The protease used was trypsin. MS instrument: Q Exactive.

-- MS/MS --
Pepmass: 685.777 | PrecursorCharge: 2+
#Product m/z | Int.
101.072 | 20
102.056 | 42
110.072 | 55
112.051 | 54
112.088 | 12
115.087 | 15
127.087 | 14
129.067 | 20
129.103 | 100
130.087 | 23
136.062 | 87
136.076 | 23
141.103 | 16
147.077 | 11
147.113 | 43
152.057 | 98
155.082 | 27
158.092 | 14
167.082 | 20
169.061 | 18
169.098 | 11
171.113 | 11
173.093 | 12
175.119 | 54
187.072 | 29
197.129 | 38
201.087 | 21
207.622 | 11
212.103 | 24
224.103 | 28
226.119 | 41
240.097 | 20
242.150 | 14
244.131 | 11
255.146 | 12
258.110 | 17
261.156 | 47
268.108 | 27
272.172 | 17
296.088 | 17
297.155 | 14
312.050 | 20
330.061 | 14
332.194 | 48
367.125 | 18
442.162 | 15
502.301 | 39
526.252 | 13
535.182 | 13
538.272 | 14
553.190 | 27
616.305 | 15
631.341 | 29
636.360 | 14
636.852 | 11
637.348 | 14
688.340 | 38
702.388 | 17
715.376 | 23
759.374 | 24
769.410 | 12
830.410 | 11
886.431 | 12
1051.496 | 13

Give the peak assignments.
147.11 [y1+], 261.16 [y2+], 332.19 [y3+], 502.30 [y5+], 631.34 [y6+], 702.39 [y7+], 187.07 [b2+], 258.11 [b3+], 129.10 [y1-H2O+], 130.09 [y1-NH3+], 244.13 [y2-NH3+], 886.43 [y9-H3PO4+], 169.06 [b2-H2O+], 240.10 [b3-H2O+], 102.06 [a1+], 242.15 [GLA internal]

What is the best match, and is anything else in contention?
EGAES[Phospho]DAEGLANK [very high]

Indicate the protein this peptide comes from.
Ribosome biogenesis protein NOP53 (NCU05233, Q7S8H5), residues 282 to 294.

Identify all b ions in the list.
b2 and b3.

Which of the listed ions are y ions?
y1, y2, y3, y5, y6 and y7.

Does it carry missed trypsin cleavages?
It has none.